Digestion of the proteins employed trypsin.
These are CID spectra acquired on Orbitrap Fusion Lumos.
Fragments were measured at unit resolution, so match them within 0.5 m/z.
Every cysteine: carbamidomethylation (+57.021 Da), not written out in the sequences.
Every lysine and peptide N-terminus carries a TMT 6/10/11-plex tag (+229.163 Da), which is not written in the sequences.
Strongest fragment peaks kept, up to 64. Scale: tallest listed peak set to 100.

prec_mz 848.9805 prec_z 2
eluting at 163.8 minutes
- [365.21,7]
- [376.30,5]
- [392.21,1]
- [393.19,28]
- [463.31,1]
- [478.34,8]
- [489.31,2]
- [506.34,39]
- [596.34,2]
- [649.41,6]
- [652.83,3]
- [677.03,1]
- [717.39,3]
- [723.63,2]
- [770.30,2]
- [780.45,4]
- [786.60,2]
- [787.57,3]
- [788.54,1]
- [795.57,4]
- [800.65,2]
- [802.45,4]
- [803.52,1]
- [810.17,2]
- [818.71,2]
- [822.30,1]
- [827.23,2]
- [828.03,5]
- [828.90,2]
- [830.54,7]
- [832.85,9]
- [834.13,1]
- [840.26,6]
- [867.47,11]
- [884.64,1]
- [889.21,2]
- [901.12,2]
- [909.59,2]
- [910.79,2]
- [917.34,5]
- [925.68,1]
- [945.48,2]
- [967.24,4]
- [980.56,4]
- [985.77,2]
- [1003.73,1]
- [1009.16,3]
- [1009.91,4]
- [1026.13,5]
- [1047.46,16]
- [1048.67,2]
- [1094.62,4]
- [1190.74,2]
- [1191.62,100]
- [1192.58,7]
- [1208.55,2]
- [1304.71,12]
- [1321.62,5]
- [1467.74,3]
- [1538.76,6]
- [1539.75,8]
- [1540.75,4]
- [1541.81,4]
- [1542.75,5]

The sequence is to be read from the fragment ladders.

Taking the precursor at m/z 848.9805 with its charge of 2+, we get a neutral mass of 1695.946 Da.

y series (read from the C-terminus; start 19.018, water plus a proton):
y1 376.30: +357.28 = K(+229.16)
y3 649.41: +273.11 = a gap (could be C(+57.02) + L/I, or S + W, in either order)
y4 780.45: +131.04 = M
y5 867.47: +87.02 = S
y6 980.56: +113.09 = L/I
y7 1094.62: +114.06 = N
y8 1191.62: +97.00 = P
y9 1304.71: +113.09 = L/I
Step from the last y ion to MH+: 392.24 = Y with the terminal +229.16

The b series is read from the N-terminus and starts from a proton (1.007):
b1 393.19: +392.18 = Y with the terminal +229.16
b2 506.34: +113.15 = L/I
b4 717.39: +211.05 = a gap (could be N + P, in either order)
b5 830.54: +113.15 = L/I
b? 1208.55: +378.01 = an open gap
b? 1321.62: +113.07 = L/I
MH+ - H2O - last b ion: 357.32 = K(+229.16)

Given the precursor mass, the b ion at 1208.55 and the y ion at 649.41 break bonds that are 160.00 apart: C(+57.02)

So the match is YIPNISMCLK, and its mass works out to 1695.946 Da. The masses do not tell L from I, so that choice is not read from the ladders.

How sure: 99%
Interpreted peaks: [(376.30, "y1"), (649.41, "y3"), (780.45, "y4"), (867.47, "y5"), (980.56, "y6"), (1094.62, "y7"), (1191.62, "y8"), (1304.71, "y9"), (652.83, "y9^2+"), (393.19, "b1"), (506.34, "b2"), (717.39, "b4"), (830.54, "b5"), (1208.55, "b8"), (1321.62, "b9"), (365.21, "a1"), (478.34, "a2"), (802.45, "a5"), (1192.58, "y8 13C")]